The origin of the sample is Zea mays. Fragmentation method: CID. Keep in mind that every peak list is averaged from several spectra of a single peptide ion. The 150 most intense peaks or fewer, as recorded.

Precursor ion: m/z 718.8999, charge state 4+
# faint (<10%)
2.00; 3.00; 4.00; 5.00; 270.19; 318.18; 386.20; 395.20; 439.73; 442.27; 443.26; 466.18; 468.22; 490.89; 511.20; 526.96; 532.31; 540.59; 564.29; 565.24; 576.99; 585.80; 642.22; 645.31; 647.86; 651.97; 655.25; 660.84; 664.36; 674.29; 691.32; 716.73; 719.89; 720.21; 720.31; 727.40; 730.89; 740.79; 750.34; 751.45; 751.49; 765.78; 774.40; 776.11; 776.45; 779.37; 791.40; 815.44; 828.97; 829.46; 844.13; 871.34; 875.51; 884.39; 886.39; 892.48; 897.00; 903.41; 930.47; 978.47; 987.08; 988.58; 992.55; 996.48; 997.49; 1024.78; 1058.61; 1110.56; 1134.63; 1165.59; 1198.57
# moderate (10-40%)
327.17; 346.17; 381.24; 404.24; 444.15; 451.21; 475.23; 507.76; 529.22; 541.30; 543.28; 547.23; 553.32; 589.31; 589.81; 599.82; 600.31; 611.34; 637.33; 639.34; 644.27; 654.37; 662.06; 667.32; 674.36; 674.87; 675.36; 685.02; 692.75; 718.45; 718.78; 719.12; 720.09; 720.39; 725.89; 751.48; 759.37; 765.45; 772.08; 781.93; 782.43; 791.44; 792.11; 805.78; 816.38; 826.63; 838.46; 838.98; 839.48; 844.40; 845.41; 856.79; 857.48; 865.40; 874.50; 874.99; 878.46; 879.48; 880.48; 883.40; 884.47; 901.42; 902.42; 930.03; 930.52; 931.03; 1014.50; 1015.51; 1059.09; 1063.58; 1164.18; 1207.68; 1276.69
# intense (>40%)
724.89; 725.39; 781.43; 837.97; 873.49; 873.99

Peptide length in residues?
Length: 29 residues.

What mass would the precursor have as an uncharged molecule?
2871.570 Da, from (m/z − 1.00728) × 4.

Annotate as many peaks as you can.
724.89,y14^2
725.39,y14^2 13C
781.43,y15^2
873.49,y17^2
837.97,y16^2
873.99,y17^2 13C
874.50,y17^2 13C2
781.93,y15^2 13C
838.46,y16^2 13C
782.43,y15^2 13C2
674.36,y13^2
930.03,y18^2
547.23,b6
883.40,b10-18
930.52,y18^2 13C
674.87,y13^2 13C
901.42,b10
541.30,y5
725.89,y14^2 13C2
529.22,b6-18
404.24,y4
902.42,b10 13C
1014.50,b11
844.40,b9
644.27,b7
878.46,y8
845.41,b9 13C
874.99,y17^2 13C3
931.03,y18^2 13C2
654.37,y6
475.23,int SHIH
791.44,y7
1276.69,y12
589.31,y11^2
774.40,y7-17
903.41,b10 13C2
776.11,y23^3
884.39,b10-18 13C
439.73,y8^2
776.45,y23^3 13C
828.97,y16-18^2
997.49,b11-18 13C
829.46,y16-17^2
395.20,int HGLS
1058.61,y21^2
996.48,b11-18

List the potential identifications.
SLGSDSPISGLIALLTAVDALSHIHGLSK [0.99]